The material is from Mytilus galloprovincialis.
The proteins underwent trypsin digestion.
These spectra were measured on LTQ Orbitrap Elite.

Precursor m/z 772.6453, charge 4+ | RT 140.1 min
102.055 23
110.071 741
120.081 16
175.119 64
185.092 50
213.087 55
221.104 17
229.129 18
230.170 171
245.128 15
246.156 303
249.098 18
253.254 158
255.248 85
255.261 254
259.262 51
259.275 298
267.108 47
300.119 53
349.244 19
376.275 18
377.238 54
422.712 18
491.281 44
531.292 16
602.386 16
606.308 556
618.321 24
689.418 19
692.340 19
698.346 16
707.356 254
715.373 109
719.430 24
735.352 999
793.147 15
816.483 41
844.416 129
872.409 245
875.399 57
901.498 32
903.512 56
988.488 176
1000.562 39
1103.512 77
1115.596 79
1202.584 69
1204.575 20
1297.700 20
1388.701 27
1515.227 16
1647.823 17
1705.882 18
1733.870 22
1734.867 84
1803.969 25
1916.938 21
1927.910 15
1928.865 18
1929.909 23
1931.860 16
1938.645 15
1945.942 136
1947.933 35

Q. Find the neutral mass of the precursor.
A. Subtract 1.00728 from the m/z and multiply the result by 4: 3086.552 Da.

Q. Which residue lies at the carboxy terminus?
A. It is arginine (R).

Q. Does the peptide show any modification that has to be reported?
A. Yes, it bears a TMT 6/10/11-plex tag on the N-terminus, a TMT 6/10/11-plex tag on K12 and carbamidomethylation on C16.

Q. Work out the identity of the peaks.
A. 175.12 is y(1) +R, 246.16 is y(2) +A, 531.29 is y(5) +IGD, 618.32 is y(6) +S, 715.37 is y(7) +P, 875.40 is y(8) +C(cam), 988.49 is y(9) +I, 1103.51 is y(10) +D, 1202.58 is y(11) +V, 1803.97 is y(14) +PFK(tmt), 377.24 is b(1) +(tmt)-F, 491.28 is b(2) +N, 606.31 is b(3) +D, 735.35 is b(4) +E, 872.41 is b(5) +H, 229.13 is y(2)-17, 698.35 is y(7)-17, 349.24 is a(1), 707.36 is a(4), 844.42 is a(5), 185.09 is internal SP, 213.09 is internal PD, 245.13 is internal PF, 249.10 is internal EH-18, 267.11 is internal EH, 300.12 is internal PDS, 602.39 is internal PFK(tmt), 689.42 is internal SPFK(tmt), 719.43 is internal FK(tmt)VD, 816.48 is internal PFK(tmt)VD, 901.50 is internal PDSPFK(tmt), 102.06 is E immonium, 110.07 is H immonium, 120.08 is F immonium, 230.17 is cleaved tag

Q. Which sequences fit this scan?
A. (tmt)-FNDEHIPDSPFK(tmt)VDIC(cam)PSIGDAR
Confidence: 0.99

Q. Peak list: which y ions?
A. y1, y2, y5, y6, y7, y8, y9, y10, y11 and y14.

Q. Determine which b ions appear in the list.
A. b1, b2, b3, b4 and b5.

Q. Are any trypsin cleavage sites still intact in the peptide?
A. Missed after K12; count 1.

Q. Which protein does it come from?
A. Calponin-homology (CH) domain-containing protein (MGAL_10B092334B, A0A8B6CEG0), residues 2396 to 2418.